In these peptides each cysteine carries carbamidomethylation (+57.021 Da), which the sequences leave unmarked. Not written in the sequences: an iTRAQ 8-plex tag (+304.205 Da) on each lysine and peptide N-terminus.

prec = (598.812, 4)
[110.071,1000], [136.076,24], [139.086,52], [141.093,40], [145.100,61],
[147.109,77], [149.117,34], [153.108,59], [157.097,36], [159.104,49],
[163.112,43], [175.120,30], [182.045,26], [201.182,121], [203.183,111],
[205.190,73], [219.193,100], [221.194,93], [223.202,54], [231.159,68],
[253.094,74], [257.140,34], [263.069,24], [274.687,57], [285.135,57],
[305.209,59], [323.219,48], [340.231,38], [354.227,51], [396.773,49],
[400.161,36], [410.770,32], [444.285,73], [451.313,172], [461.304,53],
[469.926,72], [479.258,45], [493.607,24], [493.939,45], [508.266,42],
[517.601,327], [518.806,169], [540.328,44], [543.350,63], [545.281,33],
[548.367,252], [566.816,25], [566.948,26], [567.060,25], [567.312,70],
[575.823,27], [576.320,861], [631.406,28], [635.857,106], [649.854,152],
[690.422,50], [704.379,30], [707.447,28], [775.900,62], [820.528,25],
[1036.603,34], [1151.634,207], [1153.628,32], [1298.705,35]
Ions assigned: 451.313 (y1) | 548.367 (y2) | 274.687 (y2^2) | 231.159 (b1^2) | 707.447 (b3) | 354.227 (b3^2) | 820.528 (b4) | 410.770 (b4^2) | 1036.603 (b6) | 518.806 (b6^2) | 1151.634 (b7) | 576.320 (b7^2) | 1298.705 (b8) | 649.854 (b8^2) | 479.258 (b9^3) | 775.900 (b10^2) | 517.601 (b10^3) | 631.406 (y3-CH4SO) | 543.350 (b2-NH3) | 690.422 (b3-NH3) | 567.312 (b7-H2O^2) | 253.094 (int(HD)) | 257.140 (int(FH-CO)) | 263.069 (int(DM[Oxidation])) | 285.135 (int(FH)) | 400.161 (int(DFH)) | 110.071 (immonium H) | 305.209 (cleaved tag)
Candidates, best first:
1. RVFITDDFHDM[Oxidation]M[Oxidation]PK (confident)
Theoretical neutral mass: 2391.2176 Da
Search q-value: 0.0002
Organism: Capra hircus
Precursor neutral mass: 2391.219 Da
Order taken from the database: V2-F3, T5-D6

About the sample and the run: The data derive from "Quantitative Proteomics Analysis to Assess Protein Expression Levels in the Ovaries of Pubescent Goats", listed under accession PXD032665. The sample was prepared from Capra hircus. Experimental condition: strain: Anhui white goat; material: ovary; itraq mix: prepubertal and pubertal ovaries. Proteolytic enzyme: trypsin. MS instrument: Q Exactive HF.